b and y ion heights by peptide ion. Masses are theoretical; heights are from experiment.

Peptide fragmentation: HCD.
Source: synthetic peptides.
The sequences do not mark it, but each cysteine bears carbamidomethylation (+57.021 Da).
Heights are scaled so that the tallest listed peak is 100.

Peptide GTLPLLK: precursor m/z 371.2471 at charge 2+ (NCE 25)
147.1128,"8" = y1
159.0764,"16" = b2
235.6705,"7" = y4++
260.1969,"18" = y2
292.2125,"9" = y5++
373.2809,"6" = y3
470.3337,"100" = y4
583.4178,"42" = y5

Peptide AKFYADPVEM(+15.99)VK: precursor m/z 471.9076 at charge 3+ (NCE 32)
147.1128,"22" = y1
200.1394,"25" = b2
246.1812,"17" = y2
347.2078,"16" = b3
348.6712,"7" = b6++
359.6938,"99" = y6++
393.2166,"18" = y3
397.1976,"2" = b7++
417.2073,"3" = y7++
510.2711,"27" = b4
522.2592,"100" = y4
581.3082,"27" = b5
621.3276,"59" = y5
671.8392,"1" = y11++
696.3351,"62" = b6
718.3804,"56" = y6
793.3879,"6" = b7
833.4073,"3" = y7
904.4445,"2" = y8

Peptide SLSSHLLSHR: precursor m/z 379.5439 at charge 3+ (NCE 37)
175.1190,"94" = y1
201.1234,"13" = b2
312.1779,"9" = y2
381.7221,"20" = y6++
399.2099,"44" = y3
468.7541,"4" = y8++
512.2939,"99" = y4
625.3780,"100" = y5
762.4370,"14" = y6
849.4689,"3" = y7